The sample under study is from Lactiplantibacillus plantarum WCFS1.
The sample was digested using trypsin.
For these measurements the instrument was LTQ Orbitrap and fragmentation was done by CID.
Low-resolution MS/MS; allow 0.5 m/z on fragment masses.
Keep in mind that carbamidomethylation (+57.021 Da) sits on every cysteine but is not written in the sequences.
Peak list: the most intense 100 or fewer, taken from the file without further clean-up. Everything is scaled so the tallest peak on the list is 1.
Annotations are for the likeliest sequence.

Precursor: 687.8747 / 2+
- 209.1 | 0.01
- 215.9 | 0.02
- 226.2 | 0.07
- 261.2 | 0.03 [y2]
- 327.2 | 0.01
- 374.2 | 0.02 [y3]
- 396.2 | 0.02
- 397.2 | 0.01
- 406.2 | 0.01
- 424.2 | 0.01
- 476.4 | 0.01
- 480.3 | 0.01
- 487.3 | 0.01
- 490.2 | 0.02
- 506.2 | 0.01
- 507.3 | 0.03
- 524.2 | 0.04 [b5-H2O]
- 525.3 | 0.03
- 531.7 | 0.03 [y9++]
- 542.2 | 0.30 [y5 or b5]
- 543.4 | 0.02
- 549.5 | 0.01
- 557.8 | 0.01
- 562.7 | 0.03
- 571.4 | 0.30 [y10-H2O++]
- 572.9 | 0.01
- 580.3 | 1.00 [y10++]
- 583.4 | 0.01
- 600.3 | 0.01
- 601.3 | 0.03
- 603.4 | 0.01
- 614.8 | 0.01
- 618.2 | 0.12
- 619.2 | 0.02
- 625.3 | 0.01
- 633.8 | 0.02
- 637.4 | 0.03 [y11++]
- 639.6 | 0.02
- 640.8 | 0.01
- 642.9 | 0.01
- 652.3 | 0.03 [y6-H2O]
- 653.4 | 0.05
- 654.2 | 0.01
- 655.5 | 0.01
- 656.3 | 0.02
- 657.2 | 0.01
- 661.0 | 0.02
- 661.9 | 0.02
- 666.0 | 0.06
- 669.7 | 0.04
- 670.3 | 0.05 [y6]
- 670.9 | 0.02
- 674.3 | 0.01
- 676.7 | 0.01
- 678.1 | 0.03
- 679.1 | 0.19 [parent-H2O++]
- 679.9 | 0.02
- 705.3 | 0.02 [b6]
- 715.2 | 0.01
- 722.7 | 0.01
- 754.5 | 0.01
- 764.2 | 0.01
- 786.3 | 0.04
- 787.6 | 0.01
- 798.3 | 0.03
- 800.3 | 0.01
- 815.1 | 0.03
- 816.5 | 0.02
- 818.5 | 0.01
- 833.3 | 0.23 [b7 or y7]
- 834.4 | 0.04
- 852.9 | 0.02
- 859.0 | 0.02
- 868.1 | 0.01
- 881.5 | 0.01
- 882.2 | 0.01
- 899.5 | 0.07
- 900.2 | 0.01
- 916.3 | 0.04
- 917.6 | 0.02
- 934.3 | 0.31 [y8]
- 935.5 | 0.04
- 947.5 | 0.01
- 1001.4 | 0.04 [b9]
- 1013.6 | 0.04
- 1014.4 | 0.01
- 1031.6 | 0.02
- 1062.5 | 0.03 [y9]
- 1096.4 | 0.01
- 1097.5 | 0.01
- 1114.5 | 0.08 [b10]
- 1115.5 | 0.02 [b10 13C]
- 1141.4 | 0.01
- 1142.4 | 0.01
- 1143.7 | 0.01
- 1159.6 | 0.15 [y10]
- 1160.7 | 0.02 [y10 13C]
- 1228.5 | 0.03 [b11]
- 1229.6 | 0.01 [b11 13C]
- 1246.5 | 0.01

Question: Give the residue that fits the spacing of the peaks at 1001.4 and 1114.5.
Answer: The residue matching the gap of 113.1 is leucine or isoleucine (L/I), residue mass 113.1.

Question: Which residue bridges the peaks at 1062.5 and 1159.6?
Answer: The gap comes to 97.1. The residue that fits is proline (P), residue mass 97.1.

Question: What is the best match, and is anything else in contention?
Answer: {"TNPKTYQPALNK": "99%"}